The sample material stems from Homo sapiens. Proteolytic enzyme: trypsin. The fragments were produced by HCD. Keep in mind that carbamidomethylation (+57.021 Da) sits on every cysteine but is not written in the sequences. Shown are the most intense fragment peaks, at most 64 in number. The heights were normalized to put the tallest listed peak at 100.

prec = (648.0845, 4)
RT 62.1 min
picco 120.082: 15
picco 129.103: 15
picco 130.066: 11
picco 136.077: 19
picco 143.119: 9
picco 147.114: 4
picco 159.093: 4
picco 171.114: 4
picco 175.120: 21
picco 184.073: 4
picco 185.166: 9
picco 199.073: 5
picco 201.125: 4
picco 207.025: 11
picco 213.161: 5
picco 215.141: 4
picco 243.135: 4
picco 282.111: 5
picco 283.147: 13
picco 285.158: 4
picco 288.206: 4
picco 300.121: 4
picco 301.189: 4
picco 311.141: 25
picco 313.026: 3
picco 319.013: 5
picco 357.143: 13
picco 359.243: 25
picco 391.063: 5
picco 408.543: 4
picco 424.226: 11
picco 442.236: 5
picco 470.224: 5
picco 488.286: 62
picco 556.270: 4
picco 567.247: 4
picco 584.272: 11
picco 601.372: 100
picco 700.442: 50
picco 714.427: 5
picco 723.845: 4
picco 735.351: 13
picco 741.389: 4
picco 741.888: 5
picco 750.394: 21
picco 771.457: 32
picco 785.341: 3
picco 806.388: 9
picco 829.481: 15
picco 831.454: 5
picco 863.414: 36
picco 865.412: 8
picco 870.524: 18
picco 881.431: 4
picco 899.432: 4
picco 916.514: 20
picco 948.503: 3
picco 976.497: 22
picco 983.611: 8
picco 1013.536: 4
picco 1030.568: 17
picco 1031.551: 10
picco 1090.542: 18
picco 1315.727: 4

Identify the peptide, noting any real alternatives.
* KEQWYAGINPSDGINSEVLEAIR: 99%

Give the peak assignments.
m/z 601.372: y5
m/z 488.286: y4
m/z 700.442: y6
m/z 863.414: b7
m/z 359.243: y3
m/z 976.497: b8
m/z 750.394: y14(2+)
m/z 175.120: y1
m/z 916.514: y8
m/z 136.077: Imm-Y
m/z 1090.542: b9
m/z 1030.568: y9
m/z 829.481: y7
m/z 357.143: int. PSDG
m/z 735.351: b5
m/z 584.272: int. PSDGIN
m/z 185.166: int. VL-CO
m/z 806.388: b6
m/z 143.119: int. GI-CO
m/z 213.161: int. VL
m/z 741.888: y14-NH3(2+)
m/z 282.111: int. PSD-H2O
m/z 300.121: int. PSD
m/z 159.093: Imm-W
m/z 741.389: y14-H2O(2+)
m/z 288.206: y2
m/z 1013.536: y9-NH3
m/z 301.189: y5(2+)
m/z 243.135: int. LE
m/z 215.141: int. LE-CO
m/z 723.845: b13(2+)
m/z 285.158: int. GIN
m/z 171.114: int. GI
m/z 948.503: a8

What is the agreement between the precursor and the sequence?
The calculated m/z is 648.0790, so the error is +8.4 ppm.

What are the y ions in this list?
y1, y2, y3, y4, y5, y6, y7, y8, y9 and y14.

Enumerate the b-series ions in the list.
b5, b6, b7, b8, b9 and b13.

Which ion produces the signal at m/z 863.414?
m/z 863.414 is identified as b7, representing the first 7 residues (KEQWYAG), charge 1+.